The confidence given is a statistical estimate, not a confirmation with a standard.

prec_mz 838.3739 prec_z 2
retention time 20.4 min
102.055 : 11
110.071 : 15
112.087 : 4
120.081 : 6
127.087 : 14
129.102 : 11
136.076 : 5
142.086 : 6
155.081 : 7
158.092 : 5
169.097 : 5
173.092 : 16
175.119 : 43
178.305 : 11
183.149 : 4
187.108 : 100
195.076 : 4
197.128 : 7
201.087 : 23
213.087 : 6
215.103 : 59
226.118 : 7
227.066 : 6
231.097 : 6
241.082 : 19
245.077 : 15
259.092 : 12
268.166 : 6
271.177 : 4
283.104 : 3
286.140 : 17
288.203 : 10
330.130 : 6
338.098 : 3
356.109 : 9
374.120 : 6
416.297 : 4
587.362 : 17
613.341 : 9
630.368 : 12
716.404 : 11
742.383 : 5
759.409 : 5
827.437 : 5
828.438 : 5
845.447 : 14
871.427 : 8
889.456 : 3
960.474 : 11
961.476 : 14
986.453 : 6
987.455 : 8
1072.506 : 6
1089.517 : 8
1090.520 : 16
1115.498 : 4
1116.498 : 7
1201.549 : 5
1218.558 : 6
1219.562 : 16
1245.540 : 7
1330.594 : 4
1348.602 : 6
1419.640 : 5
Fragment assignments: none made
Putative peptide: no confident match
Precursor neutral mass: 1674.733 Da

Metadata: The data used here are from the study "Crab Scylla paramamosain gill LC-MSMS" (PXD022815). The sample was prepared from Scylla paramamosain. Proteolytic enzyme: trypsin. MS2 spectra: HCD, acquired on Orbitrap Fusion Lumos.